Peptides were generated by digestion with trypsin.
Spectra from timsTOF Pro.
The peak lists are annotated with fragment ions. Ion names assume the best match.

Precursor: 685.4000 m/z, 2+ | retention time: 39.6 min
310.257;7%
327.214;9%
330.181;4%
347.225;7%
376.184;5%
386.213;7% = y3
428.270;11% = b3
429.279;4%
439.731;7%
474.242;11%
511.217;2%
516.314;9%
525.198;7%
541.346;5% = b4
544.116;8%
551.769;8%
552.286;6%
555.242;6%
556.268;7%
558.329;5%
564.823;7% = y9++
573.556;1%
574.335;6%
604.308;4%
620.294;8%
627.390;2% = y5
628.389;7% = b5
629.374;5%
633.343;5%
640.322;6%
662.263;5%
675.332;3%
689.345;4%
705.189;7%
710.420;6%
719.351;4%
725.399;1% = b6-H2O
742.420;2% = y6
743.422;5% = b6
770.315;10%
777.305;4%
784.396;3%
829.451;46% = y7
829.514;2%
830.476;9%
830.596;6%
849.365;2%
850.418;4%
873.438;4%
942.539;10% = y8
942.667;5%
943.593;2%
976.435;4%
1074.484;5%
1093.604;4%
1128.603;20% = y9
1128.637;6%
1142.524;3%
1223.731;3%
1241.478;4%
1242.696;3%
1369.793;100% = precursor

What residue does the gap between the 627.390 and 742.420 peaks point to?
The gap equals 115.030 and corresponds to aspartate (D), which has a residue mass of 115.027.

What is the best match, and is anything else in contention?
{"KLWISDLKPNR": "secure"}